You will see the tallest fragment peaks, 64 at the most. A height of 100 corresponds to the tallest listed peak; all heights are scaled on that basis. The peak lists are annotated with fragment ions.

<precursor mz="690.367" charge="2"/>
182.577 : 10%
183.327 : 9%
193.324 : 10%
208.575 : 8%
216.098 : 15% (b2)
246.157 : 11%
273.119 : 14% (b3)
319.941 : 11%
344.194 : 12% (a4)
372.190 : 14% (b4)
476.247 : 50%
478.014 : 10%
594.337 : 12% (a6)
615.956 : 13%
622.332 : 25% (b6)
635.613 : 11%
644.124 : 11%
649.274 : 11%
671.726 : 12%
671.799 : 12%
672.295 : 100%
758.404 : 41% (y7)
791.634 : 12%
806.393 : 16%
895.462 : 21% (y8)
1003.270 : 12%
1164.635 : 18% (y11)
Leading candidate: SQGVIHPVDDGKK [fairly confident, 90%]
Modifications: none | Molecular formula: C59H98N18O20 | Theoretical neutral mass: 1378.7205 Da | Matched intensity: 34% | Cleavages seen: 5 of 12 | Protein match: Probable mannosyltransferase KTR3 (KTR3, P38130) | Position in protein: 73-85 | Taxon: Saccharomyces cerevisiae | Neutral mass: 1378.719 Da | Order taken from the database: S1-Q2, P7-K13

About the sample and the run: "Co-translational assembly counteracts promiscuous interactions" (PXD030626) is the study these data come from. Species of origin: Saccharomyces cerevisiae. Sample details: material: affinity pull-down eluate. The digest was prepared with trypsin. Which instrument? Orbitrap Fusion Lumos. Fragment m/z values are singly charged equivalents where a charge could be assigned, and as recorded otherwise.